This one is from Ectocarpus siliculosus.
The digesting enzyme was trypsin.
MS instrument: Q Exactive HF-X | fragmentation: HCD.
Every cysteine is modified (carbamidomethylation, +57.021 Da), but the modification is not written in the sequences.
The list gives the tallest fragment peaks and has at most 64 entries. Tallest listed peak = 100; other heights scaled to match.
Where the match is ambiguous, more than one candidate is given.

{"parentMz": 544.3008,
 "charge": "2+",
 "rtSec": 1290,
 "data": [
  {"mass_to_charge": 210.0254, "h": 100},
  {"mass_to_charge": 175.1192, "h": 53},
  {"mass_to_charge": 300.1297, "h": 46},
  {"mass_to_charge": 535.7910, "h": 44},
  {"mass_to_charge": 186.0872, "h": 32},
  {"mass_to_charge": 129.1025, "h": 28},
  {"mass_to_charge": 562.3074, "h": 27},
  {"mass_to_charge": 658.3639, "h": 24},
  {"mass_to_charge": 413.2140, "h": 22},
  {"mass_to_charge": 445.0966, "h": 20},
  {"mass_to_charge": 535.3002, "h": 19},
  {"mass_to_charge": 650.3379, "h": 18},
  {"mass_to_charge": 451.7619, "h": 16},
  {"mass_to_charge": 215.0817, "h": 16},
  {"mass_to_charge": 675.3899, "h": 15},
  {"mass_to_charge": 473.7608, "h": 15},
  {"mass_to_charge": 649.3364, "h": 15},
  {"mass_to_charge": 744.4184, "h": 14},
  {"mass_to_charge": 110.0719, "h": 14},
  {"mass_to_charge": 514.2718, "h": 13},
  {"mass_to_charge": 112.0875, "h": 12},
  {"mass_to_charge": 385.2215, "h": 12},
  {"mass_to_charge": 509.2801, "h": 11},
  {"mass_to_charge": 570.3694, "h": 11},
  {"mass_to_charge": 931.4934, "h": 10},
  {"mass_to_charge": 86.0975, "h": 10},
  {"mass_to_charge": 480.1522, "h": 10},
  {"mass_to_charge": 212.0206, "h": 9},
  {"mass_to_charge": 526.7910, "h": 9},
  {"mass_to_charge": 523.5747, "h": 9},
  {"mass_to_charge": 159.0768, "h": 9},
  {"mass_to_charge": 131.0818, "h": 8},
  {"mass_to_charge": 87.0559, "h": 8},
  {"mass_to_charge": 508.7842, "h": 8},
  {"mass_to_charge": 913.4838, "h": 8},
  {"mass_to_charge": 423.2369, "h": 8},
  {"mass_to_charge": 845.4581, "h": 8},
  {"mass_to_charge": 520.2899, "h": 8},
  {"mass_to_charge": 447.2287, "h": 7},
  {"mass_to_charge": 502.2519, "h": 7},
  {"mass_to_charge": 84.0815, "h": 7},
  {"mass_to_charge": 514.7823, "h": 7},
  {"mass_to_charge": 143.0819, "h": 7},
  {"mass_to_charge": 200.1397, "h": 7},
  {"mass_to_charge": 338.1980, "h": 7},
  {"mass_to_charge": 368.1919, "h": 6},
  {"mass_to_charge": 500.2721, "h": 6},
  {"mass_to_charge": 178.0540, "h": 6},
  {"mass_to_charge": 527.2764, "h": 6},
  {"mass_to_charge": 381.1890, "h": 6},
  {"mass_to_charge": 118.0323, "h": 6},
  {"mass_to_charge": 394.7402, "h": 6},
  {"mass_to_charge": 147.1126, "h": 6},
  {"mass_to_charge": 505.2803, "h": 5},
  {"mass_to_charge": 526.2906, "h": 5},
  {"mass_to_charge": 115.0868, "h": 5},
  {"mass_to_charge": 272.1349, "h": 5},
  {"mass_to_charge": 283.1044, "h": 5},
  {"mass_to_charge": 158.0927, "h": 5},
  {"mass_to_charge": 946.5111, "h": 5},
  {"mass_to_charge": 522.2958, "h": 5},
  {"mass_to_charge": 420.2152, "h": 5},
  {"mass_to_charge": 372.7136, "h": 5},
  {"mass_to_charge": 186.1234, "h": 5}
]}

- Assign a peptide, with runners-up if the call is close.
  ANNLIGSSRR - high, 99%

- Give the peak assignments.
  {"175.1192": "y(1) +R", "505.2803": "y(4) +SSR", "562.3074": "y(5) +G", "675.3899": "y(6) +I", "338.1980": "y(6)^2", "394.7402": "y(7)^2 +L", "451.7619": "y(8)^2 +N", "508.7842": "y(9)^2 +N", "186.0872": "b(2) +AN", "300.1297": "b(3) +N", "413.2140": "b(4) +L", "913.4838": "b(9)", "658.3639": "y(6)-NH3", "500.2721": "y(9)-NH3^2", "283.1044": "b(3)-NH3", "158.0927": "a(2)", "272.1349": "a(3)", "385.2215": "a(4)", "535.3002": "precursor-H2O^2", "535.7910": "precursor-NH3^2", "86.0975": "Imm-L/I", "87.0559": "Imm-N", "112.0875": "Imm-R-NH3"}

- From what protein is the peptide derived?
  Ribosomal protein L15 (Esi_0005_0174, D8LNT0), residues 181 to 190.

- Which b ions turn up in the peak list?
  b2, b3, b4 and b9.

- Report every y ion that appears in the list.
  y1, y4, y5, y6, y7, y8 and y9.